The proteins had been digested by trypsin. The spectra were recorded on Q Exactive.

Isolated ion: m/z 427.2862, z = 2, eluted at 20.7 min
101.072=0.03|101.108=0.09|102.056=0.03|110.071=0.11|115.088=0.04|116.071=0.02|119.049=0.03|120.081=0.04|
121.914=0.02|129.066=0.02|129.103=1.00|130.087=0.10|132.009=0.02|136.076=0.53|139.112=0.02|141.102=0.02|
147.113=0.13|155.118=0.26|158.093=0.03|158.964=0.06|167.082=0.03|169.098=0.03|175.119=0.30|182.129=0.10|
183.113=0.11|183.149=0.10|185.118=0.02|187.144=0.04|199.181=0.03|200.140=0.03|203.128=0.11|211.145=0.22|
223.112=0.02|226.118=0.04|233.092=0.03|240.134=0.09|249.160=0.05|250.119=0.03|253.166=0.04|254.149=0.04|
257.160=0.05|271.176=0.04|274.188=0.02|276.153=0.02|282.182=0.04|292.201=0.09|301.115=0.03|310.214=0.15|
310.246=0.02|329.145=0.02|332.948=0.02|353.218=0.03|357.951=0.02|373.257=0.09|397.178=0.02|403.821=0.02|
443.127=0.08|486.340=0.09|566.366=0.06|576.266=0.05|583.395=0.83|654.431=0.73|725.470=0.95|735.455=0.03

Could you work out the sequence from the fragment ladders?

Charge 2+ and m/z 427.2862 put the neutral mass of the precursor at 852.558 Da.

Starting from water plus a proton (19.018), the y series reads from the C-terminus:
y1 175.119: +156.101 = R
y2 274.188: +99.069 = V
y3 373.257: +99.069 = V
y4 486.340: +113.083 = L/I
y5 583.395: +97.055 = P
y6 654.431: +71.036 = A
y7 725.470: +71.039 = A
Last y -> MH+ (whole peptide): 128.10 = K

b ions in order from the N-terminus, measured from a proton (1.007):
b2 200.140: +199.133 = a gap (could be A + K, in either order)
b3 271.176: +71.036 = A

We match the spectrum to KAAPLVVR, calculated mass 852.555 Da. Caveat: nothing in these steps tells L from I.

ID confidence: 99%
Peak labels: 101.108 -> a1+; 141.102 -> int(AP-CO); 158.093 -> y1-NH3+; 169.098 -> int(AP); 175.119 -> y1+; 182.129 -> b2-H2O+; 183.113 -> b2-NH3+; 183.149 -> int(PL-CO); 200.140 -> b2+; 211.145 -> int(PL); 240.134 -> int(AAP); 253.166 -> b3-H2O+; 254.149 -> b3-NH3+; 257.160 -> y2-NH3+; 271.176 -> b3+; 274.188 -> y2+; 282.182 -> b6-NH3++; 292.201 -> y5++; 310.214 -> int(PLV); 353.218 -> int(AAPL); 373.257 -> y3+; 486.340 -> y4+; 566.366 -> y5-NH3+; 583.395 -> y5+; 654.431 -> y6+; 725.470 -> y7+